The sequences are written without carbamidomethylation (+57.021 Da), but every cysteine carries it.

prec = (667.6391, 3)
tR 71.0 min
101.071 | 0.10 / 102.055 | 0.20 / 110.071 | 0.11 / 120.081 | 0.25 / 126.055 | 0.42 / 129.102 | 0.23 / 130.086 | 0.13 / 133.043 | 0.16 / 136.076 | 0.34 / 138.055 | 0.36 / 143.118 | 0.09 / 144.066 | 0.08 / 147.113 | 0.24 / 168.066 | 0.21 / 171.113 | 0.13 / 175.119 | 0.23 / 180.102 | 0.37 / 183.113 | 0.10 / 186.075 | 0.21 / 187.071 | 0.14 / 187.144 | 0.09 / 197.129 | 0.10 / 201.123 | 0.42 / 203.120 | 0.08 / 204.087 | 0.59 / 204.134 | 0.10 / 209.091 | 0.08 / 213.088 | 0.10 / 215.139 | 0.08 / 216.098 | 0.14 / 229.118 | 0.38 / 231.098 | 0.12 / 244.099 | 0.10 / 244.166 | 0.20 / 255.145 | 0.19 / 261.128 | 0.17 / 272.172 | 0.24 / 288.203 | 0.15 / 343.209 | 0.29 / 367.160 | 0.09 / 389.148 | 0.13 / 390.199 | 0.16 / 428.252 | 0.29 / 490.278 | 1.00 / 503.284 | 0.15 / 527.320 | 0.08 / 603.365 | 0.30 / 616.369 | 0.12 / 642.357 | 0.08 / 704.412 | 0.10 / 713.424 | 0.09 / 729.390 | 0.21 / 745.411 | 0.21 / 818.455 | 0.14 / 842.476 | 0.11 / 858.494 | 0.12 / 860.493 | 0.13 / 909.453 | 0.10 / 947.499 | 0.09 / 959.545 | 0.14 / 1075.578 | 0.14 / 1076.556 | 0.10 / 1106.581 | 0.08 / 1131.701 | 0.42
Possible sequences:
  LDCSQGYTEENTIFAPR | almost certain, 99%
PTMs: only the fixed ones | Chemical formula: C85H129N23O31S | Mass error: +0.5 ppm | Cleavages seen: 10 of 16 | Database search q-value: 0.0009
Peak labels: 175.119 y1, 272.172 y2, 343.209 y3, 490.278 y4, 603.365 y5, 704.412 y6, 818.455 y7, 947.499 y8, 229.118 b2, 389.148 b3, 255.145 y2-NH3, 201.123 a2, 101.071 immonium Q, 102.055 immonium E, 120.081 immonium F, 133.043 immonium C(cam), 136.076 immonium Y
Probably mixed in: IM(+15.99)NTFSVVPSPK, 2+, precursor 668.36. Ions: 147.113 y1, 244.166 y2, 261.128 b2, 428.252 y4, 527.320 y5, 713.424 y7, 860.493 y8, 1075.578 y10

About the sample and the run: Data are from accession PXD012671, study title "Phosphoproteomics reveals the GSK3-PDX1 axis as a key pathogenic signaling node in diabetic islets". Species in the dataset: Homo sapiens and Mus musculus. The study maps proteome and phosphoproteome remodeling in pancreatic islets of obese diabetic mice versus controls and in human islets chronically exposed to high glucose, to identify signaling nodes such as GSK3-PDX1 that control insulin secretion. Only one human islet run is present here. The proteins were cleaved with trypsin. For these measurements the instrument was Q Exactive and fragmentation was done by HCD.